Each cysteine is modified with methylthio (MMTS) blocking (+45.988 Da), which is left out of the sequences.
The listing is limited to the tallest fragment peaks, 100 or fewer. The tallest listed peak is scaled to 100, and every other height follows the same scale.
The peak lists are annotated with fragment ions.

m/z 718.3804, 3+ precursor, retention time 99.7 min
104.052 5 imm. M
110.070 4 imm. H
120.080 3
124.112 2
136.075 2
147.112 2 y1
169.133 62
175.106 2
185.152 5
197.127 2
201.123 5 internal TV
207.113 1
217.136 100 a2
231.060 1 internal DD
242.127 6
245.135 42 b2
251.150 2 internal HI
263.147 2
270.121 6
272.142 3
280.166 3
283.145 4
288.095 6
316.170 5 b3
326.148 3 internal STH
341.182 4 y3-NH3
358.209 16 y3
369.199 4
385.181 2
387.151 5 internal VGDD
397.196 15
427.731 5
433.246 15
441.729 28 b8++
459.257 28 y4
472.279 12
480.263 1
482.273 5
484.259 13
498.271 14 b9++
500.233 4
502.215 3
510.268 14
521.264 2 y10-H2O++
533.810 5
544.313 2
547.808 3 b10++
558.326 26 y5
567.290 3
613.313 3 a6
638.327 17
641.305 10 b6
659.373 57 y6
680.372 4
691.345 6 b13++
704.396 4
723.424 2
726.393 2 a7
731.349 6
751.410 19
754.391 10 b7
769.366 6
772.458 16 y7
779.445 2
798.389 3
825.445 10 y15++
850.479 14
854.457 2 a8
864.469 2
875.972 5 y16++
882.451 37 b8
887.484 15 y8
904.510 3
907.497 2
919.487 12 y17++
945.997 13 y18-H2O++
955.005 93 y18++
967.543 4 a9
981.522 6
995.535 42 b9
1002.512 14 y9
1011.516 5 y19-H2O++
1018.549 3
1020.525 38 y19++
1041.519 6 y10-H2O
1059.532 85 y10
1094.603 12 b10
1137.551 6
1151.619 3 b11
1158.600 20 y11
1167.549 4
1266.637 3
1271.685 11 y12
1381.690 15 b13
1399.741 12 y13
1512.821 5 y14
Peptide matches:
1. LMASTHIQLVGDDLTVTNPK, high, 99%
Modifications: none | Molecular formula: C93H157N25O31S | Precursor error: -0.2 ppm | Share of listed intensity explained: 73% | Cleavages seen: 18 of 19 | Protein match: Enolase (HPBE_LOCUS19274, A0A183GB30) | Position in protein: 277-296 | Stretches of unproven order: N18-P19

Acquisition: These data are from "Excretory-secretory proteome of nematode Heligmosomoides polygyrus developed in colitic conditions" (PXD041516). The analysed material came from Heligmosomoides polygyrus bakeri. Conditions of this sample: material: excretory-secretory products; time: L4 stage (6 days post infection). Proteins were subjected to digestion with trypsin. Instrument used: LTQ Orbitrap Elite.